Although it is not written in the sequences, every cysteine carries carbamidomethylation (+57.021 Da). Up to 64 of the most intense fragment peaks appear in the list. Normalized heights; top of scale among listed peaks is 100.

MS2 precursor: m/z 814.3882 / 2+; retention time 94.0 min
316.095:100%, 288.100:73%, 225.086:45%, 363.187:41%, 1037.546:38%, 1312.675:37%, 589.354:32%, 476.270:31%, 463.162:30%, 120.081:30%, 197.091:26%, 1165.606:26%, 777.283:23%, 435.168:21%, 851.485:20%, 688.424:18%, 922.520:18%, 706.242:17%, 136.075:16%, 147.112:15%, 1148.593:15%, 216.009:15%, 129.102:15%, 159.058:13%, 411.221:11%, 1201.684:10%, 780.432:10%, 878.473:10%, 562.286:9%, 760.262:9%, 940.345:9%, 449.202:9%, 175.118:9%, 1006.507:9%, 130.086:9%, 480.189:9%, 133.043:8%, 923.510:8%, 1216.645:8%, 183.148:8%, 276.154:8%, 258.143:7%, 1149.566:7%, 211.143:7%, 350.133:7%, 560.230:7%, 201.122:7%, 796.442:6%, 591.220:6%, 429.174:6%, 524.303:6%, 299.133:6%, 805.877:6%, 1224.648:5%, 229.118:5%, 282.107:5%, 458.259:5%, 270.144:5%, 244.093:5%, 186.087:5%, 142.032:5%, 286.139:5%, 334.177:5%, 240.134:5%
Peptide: [Delta:H(2)C(2)]-CEFQDAYVLLSEK
Confidence in the match: probable, 90%
Precursor error: +1.2 ppm
Share of listed intensity explained: 71%
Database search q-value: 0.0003
From protein: 60 kDa heat shock protein, mitochondrial (Hspd1, P63038)
Position in protein: 237-249
Species: Mus musculus
Measured neutral mass: 1626.762 Da
Order not shown by the fragments: C1-E2
Peak assignments:
imm. F: 120.081
y1-H2O+: 129.102
y1-NH3+: 130.086
imm. C(cam): 133.043
imm. Y: 136.075
y1+: 147.112
a1+: 159.058
int. LS: 201.122
int. QD: 244.093
y2-H2O+: 258.143
y2+: 276.154
a2+: 288.100
b2+: 316.095
int. AYV: 334.177
int. DAY: 350.133
y3+: 363.187
a3+: 435.168
int. DAYV: 449.202
y4-H2O+: 458.259
b3+: 463.162
y4+: 476.270
y5+: 589.354
b4+: 591.220
y6+: 688.424
b5+: 706.242
b6-NH3+: 760.262
b6+: 777.283
prec-NH3++: 805.877
y7+: 851.485
y8+: 922.520
b7+: 940.345
y9+: 1037.546
y10+: 1165.606
y11+: 1312.675

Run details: The sample derives from Mus musculus. Proteolytic enzyme: trypsin. Fragmentation type: HCD.